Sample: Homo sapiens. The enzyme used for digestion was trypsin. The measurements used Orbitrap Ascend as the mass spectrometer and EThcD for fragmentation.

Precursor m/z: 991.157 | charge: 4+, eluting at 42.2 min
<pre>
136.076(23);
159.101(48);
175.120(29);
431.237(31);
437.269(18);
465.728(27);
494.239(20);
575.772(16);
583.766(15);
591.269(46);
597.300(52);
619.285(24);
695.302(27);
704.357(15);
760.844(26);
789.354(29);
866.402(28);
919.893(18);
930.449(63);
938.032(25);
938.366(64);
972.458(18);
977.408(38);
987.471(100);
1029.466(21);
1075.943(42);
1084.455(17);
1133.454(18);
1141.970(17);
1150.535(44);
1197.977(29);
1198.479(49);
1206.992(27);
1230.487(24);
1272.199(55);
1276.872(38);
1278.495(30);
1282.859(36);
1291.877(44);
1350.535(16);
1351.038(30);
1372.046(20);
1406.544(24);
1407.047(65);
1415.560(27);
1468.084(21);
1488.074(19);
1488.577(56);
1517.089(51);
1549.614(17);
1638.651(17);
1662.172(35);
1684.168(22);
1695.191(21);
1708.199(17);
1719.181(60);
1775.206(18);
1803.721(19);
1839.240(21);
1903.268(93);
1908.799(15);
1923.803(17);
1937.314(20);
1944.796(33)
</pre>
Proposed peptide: [TMTpro]-DC[Carbamidomethyl]DPGYHAGPEGTC[Carbamidomethyl]DDVDEC[Carbamidomethyl]QEYGPEIC[Carbamidomethyl]GAQR 0.99
Modified residues: a TMTpro tag on the N-terminus, carbamidomethylation on C2, carbamidomethylation on C14, carbamidomethylation on C20 and carbamidomethylation on C28
Elemental formula: C154[13C]7H238N44[15N]2O63S4
Monoisotopic mass: 3960.5892 Da
Matched intensity: 57%
Bonds covered: 22 of 31
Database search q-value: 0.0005
Source protein: Latent-transforming growth factor beta-binding protein 4 (LTBP4, Q8N2S1)
Protein's organism: Homo sapiens
Ion assignments: 136.08 (imm Y); 159.10 (z1); 175.12 (y1); 431.24 (y4); 437.27 (c1); 465.73 (y8++); 494.24 (y9++); 575.77 (y10++); 583.77 (c7++); 591.27 (y5); 597.30 (c2); 619.29 (c8++); 695.30 (b3); 704.36 (y6); 760.84 (c11++); 789.35 (c12++); 866.40 (c5); 919.89 (c14++); 930.45 (y8); 972.46 (z9+H); 977.41 (c15++); 987.47 (y9); 1029.47 (c6); 1075.94 (b17++); 1084.46 (c17++); 1133.45 (b18++); 1141.97 (c18++); 1150.54 (y10); 1197.98 (b19++); 1198.48 (b19++ M+1); 1350.54 (c21++); 1351.04 (c21++ M+1); 1406.54 (b22++); 1407.05 (b22++ M+1); 1488.07 (b23++); 1488.58 (b23++ M+1)